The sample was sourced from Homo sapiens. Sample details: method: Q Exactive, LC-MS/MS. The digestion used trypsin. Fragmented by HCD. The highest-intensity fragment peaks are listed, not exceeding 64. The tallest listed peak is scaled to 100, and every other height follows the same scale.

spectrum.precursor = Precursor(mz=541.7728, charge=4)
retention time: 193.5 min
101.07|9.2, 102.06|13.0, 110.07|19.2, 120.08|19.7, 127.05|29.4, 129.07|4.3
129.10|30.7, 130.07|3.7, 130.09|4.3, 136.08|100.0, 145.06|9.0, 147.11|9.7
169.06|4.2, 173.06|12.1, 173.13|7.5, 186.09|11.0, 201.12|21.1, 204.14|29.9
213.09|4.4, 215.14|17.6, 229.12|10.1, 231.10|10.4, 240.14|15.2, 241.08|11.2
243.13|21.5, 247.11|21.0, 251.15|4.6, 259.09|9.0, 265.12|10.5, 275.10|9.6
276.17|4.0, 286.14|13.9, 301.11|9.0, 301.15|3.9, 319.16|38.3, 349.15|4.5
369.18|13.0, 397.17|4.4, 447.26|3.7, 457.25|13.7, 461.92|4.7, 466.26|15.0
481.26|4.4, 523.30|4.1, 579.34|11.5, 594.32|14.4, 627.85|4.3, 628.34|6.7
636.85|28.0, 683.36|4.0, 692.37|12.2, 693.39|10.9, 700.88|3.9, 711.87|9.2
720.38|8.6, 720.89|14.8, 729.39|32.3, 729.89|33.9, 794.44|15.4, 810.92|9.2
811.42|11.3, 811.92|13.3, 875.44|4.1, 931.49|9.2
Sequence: GDLEEYGQDLLHTVFKN[Deamidated]GK (confidence 0.99)
Modifications: deamidation on N17
Calculated monoisotopic mass: 2163.0484 Da
Precursor error: +6.3 ppm
Explained intensity: 84%
Order not shown by the fragments: G1-D2
Assignments: imm(Q) (101.07), imm(E) (102.06), imm(H) (110.07), imm(F) (120.08), y1-H2O (129.10), y1-NH3 (130.09), imm(Y) (136.08), a2 (145.06), y1 (147.11), b2 (173.06), int TV-CO (173.13), int GQ (186.09), int TV (201.12), y2 (204.14), int LE-CO (215.14), int DL (229.12), int EE-CO (231.10), int EE-H2O (241.08), int LE (243.13), int LH (251.15), int EE (259.09), int FK (276.17), b3 (286.14), int GQD (301.11), y3-H2O (301.15), y3 (319.16), int YGQ (349.15), b4-H2O (397.17), y4 (447.26), y8-H2O++ (457.25), y8++ (466.26), y10++ (579.34), y5 (594.32), y11-H2O++ (627.85), y11-NH3++ (628.34), y11++ (636.85), y12-NH3++ (692.37), y6 (693.39), y12++ (700.88), y13-H2O++ (720.38), y13-NH3++ (720.89), y13++ (729.39), y13++ iso1 (729.89), y7 (794.44), y14++ (810.92), y14++ iso1 (811.42), y14++ iso2 (811.92), y15++ (875.44), y8 (931.49)